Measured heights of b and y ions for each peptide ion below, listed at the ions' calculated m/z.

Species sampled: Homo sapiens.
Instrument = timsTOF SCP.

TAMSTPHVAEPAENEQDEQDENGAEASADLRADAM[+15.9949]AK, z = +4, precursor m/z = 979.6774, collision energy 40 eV
436.222 19 y4+
446.239 47 y8++
513.240 31 b10++
561.766 14 b11++
718.346 19 y14++
746.857 38 y15++
778.388 35 y7+
783.349 32 b15++
803.878 51 y16++
825.392 30 b8+
847.378 46 b16++
904.891 35 b17++
925.913 36 y18++
969.413 100 b18++
989.942 35 y19++
1025.472 33 b10+
1054.464 41 y20++
1111.977 39 y21++
1155.477 67 b21++
1212.498 44 b22++

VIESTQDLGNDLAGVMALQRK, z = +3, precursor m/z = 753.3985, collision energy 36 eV
213.160 67 b2+
342.202 55 b3+
429.234 54 b4+
431.272 82 y3+
451.766 73 y8++
530.282 81 b5+
543.826 76 y10++
544.357 52 y4+
601.340 75 y11++
615.394 14 y5+
658.341 44 b6+
686.872 69 y13++
743.414 46 y14++
746.434 46 y6+
773.368 87 b7+
800.927 87 y15++
845.503 24 y7+
864.957 50 y16++
902.524 56 y8+
915.481 65 y17++
958.997 69 y18++
973.561 33 y9+
1023.518 100 y19++
1080.060 60 y20++
1086.645 45 y10+
1172.543 19 b11+
1372.737 35 y13+

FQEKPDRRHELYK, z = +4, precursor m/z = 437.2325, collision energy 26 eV
276.134 75 b2+
310.176 34 y2+
345.184 56 y5++
501.286 66 y7++
529.281 59 b8++
552.303 35 y4+
558.799 60 y8++
607.325 84 y9++
662.331 86 b10++
671.373 100 y10++
735.894 55 y11++
745.352 46 b6+

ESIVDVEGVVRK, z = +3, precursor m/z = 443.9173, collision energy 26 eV
344.211 75 y6++
393.745 99 y7++
429.234 66 b4+
451.259 58 y8++
500.793 100 y9++
501.351 37 y4+
544.261 58 b5+
557.335 60 y10++
558.372 40 y5+
687.415 53 y6+
786.483 41 y7+
901.510 35 y8+

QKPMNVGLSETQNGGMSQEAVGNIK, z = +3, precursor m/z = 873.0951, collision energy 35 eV
257.161 27 b2+
260.197 100 y2+
374.240 20 y3+
431.261 64 y4+
434.739 46 b8++
473.254 55 y9++
485.254 24 b4+
530.330 27 y5+
567.285 47 y11++
593.300 29 b11++
595.795 34 y12++
601.367 38 y6+
657.330 35 b12++
698.365 17 b6+
714.351 45 b13++
716.846 30 y14++
730.409 61 y7+
742.862 32 b14++
755.387 33 b7+
767.370 46 y15++
771.372 30 b15++
836.893 34 b16++
858.468 20 y8+
868.471 18 b8+
875.407 4 y17++
880.409 29 b17++
945.500 29 y9+
960.460 54 y19++
1008.959 44 b19++
1044.478 26 b20++
1076.541 20 y10+
1094.012 30 b21++
1122.523 37 b22++
1133.562 30 y11+
1179.544 50 b23++
1181.062 25 y23++
1190.583 26 y12+
1304.626 16 y13+
1313.652 24 b12+

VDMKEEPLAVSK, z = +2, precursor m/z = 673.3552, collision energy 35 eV
333.213 41 y3+
346.143 54 b3+
404.250 52 y4+
474.238 25 b4+
603.281 64 b5+
614.387 100 y6+
732.323 62 b6+
743.430 27 y7+
872.472 57 y8+
942.460 47 b8+
1000.567 17 y9+
1013.497 24 b9+
1112.566 41 b10+
1131.608 23 y10+
1199.598 31 b11+

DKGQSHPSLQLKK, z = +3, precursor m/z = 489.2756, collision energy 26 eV
275.208 58 y2+
358.737 100 y6++
375.680 94 b7++
388.292 6 y3+
407.263 95 y7++
429.209 5 b4+
475.793 52 y8++
516.350 44 y4+
519.309 77 y9++
539.767 53 b10++
583.338 79 y10++
596.309 42 b11++
611.849 72 y11++
629.434 28 y5+
653.300 58 b6+
716.466 26 y6+
813.519 40 y7+
1078.528 41 b10+

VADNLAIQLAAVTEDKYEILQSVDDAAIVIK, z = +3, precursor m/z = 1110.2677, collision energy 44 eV
359.265 59 y3+
400.183 81 b4+
472.349 77 y4+
513.267 45 b5+
543.386 84 y5+
579.822 70 y11++
584.304 96 b6+
614.424 55 y6+
636.364 48 y12++
692.906 87 y13++
697.388 58 b7+
729.451 44 y7+
825.446 92 b8+
844.477 58 y8+
908.478 98 b17++
938.531 74 b9+
943.546 45 y9+
972.999 85 b18++
1009.568 70 b10+
1025.041 67 y18++
1029.541 58 b19++
1030.578 76 y10+
1075.565 77 y19++
1080.605 38 b11+
1086.083 100 b20++
1150.113 65 b21++
1158.636 34 y11+
1160.618 62 y21++
1179.673 60 b12+
1193.629 57 b22++
1196.136 50 y22++
1252.678 65 y23++
1271.721 33 y12+
1316.708 51 y24++
1358.190 26 b25++

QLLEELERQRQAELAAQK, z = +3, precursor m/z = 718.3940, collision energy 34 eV
346.208 56 y3+
355.234 43 b3+
484.277 61 b4+
507.788 42 y9++
530.330 57 y5+
649.868 67 y11++
659.372 57 y6+
712.386 70 b11++
714.389 85 y12++
812.426 72 b13++
855.446 34 b7+
858.468 49 y8+
868.968 46 b14++
899.974 76 y15++
904.487 62 b15++
940.005 67 b16++
956.516 33 y16++
1004.035 39 b17++
1013.058 100 y17++
1139.605 46 b9+
1295.707 5 b10+

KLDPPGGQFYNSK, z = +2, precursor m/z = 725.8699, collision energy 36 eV
242.186 92 b2+
357.213 98 b3+
454.266 74 b4+
511.251 84 y4+
793.420 86 b8+
843.400 58 y7+
997.474 39 y9+
1094.526 100 y10+
1209.553 92 y11+

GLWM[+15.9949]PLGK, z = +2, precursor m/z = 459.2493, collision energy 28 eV
317.218 55 y3+
357.192 27 b3+
414.271 100 y4+
561.307 58 y5+
601.280 29 b5+
747.386 64 y6+

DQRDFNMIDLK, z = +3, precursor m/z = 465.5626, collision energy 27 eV
260.197 62 y2+
375.224 100 y3+
400.194 41 b3+
488.308 59 y4+
515.221 76 b4+
619.348 53 y5+
662.289 24 b5+
733.391 33 y6+
776.332 49 b6+

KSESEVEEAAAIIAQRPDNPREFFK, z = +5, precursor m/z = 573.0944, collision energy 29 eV
345.177 13 b3+
395.185 75 b7++
432.209 37 b4+
459.706 80 b8++
561.251 70 b5+
653.339 27 y10++
660.320 41 b6+
714.864 48 b14++
717.368 58 y11++
752.886 100 y12++
789.362 41 b7+
809.428 40 y13++
865.970 48 y14++
901.489 42 y15++
918.405 15 b8+
937.489 32 y7+
972.526 29 y17++
989.442 30 b9+